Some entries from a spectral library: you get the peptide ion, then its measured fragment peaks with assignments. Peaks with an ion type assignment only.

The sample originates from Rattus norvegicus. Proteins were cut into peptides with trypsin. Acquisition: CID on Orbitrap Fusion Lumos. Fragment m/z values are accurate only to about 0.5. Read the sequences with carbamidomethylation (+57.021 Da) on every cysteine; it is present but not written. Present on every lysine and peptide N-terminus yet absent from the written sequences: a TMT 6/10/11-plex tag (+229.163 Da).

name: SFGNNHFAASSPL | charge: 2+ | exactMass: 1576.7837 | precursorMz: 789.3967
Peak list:
229.11=6 (y(2)+)
316.21=4 (y(3)+)
517.25=26 (b(7)++)
552.81=43 (b(8)++)
588.32=95 (b(9)++)
622.79=37 (b(10)-H2O++ or y(12)-H2O++)
666.35=100 (b(11)-H2O++)
675.34=35 (b(11)++)
749.34=7 (b(5)+)
780.56=25 (prec-H2O++)
886.46=17 (b(6)+)
1033.49=19 (b(7)+)
1104.56=25 (b(8)+)
1175.55=7 (b(9)+)
1262.62=7 (b(10)+)
1331.68=8 (b(11)-H2O+)
1349.68=13 (b(11)+)
$$$$
Estimated confidence: very strong

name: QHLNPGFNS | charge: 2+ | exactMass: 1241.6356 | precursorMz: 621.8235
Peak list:
361.73=4 (b(4)++)
438.74=15 (b(6)++)
495.29=5 (b(2)+)
503.17=6 (y(5)-H2O+)
504.10=7 (y(5)-NH3+)
512.28=28 (b(7)++)
521.23=69 (y(5)+)
522.21=3 (y(5)+ isotope)
569.40=50 (b(8)++)
608.35=17 (b(3)+)
609.19=1 (b(3)+ isotope)
613.07=50 (prec-H2O++)
635.25=7 (y(6)+)
722.39=100 (b(4)+)
723.53=3 (b(4)+ isotope)
876.46=4 (b(6)+)
1023.50=7 (b(7)+)
$$$$
Estimated confidence: very strong

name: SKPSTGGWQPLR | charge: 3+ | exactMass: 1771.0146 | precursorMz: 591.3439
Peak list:
337.85=12 (b(2)++)
368.23=8 (y(3)-NH3+)
385.20=6 (y(3)+)
480.29=13 (b(5)++ or y(11)-H2O+++)
509.29=15 (b(6)++)
513.26=7 (y(4)+)
537.25=18 (b(7)++)
585.34=35 (prec-H2O+++)
630.30=21 (b(8)++)
694.52=100 (b(9)++)
728.70=13 (y(11)++)
742.89=7 (b(10)++)
813.39=10 (y(7)+)
1098.57=23 (y(10)+)
1099.62=6 (y(10)+ isotope)
$$$$
Estimated confidence: very strong

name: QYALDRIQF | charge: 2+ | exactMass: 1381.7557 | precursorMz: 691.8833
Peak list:
330.24=7 (a(1)+)
358.22=18 (b(1)+)
488.77=25 (b(6)++)
521.33=16 (b(2)+)
563.30=54 (y(4)+)
592.38=20 (b(3)+)
609.58=100 (b(8)++)
678.38=9 (y(5)+)
683.35=37 (prec-H2O++)
705.36=20 (b(4)+)
791.43=12 (y(6)+)
820.42=63 (b(5)+)
821.32=6 (b(5)+ isotope)
862.51=17 (y(7)+)
959.51=22 (b(6)-NH3+)
1025.50=43 (y(8)+)
1026.61=7 (y(8)+ isotope)
1072.60=16 (b(7)-NH3+)
1089.59=7 (b(7)+)
$$$$
Estimated confidence: very strong

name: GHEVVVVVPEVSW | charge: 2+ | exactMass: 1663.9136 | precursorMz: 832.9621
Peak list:
391.17=1 (y(3)+)
475.26=10 (b(7)++)
524.76=10 (b(8)++)
617.29=54 (y(5)+)
618.25=2 (y(5)+ isotope)
637.87=7 (b(10)++)
652.41=2 (b(4)+)
687.35=12 (b(11)++)
716.31=18 (y(6)+)
717.23=2 (y(6)+ isotope)
721.91=6 (b(12)-H2O++)
730.94=9 (b(12)++)
751.38=5 (b(5)+)
823.82=3 (prec-H2O++)
850.48=9 (b(6)+)
914.55=2 (y(8)+)
949.59=25 (b(7)+)
950.64=1 (b(7)+ isotope)
1048.68=100 (b(8)+)
1373.81=2 (b(11)+)
$$$$
Estimated confidence: very strong